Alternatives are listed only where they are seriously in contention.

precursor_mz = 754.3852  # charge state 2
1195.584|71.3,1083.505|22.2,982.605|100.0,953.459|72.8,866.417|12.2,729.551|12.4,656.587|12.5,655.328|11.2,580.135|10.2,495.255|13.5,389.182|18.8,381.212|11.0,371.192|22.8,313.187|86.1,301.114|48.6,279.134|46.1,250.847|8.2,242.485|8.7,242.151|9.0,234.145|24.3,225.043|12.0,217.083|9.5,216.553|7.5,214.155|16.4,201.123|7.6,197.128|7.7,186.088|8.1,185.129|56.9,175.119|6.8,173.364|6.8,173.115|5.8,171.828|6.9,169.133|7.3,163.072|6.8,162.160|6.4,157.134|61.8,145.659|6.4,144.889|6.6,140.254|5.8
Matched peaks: 234.145 [y2 +SK], 381.212 [y3 +F], 495.255 [y4 +N], 866.417 [y7 +ELE], 953.459 [y8 +S], 1195.584 [y10 +LE], 185.129 [b2 +AI], 313.187 [b3 +Q], 157.134 [a2], 214.155 [internal IQ-CO], 217.083 [internal ES], 242.151 [internal IQ], 371.192 [internal QLE]
Plausible peptides:
- AIQLESELENFSK (prob. 99%)
Share of listed intensity explained: 53%
Backbone bonds with an ion: 7 of 12
Protein match: MKIAA4032 protein (Mfn1, Q571M0)
Taxon: Mus musculus
Neutral mass: 1506.756 Da
Stretches of unproven order: A1-I2, L4-E5, E7-E9, S12-K13

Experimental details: The sample derives from Mus musculus. Protease for the digest: trypsin. Instrument = Q Exactive HF. Processing: isotope clusters collapsed and converted to charge 1; other peaks left as measured.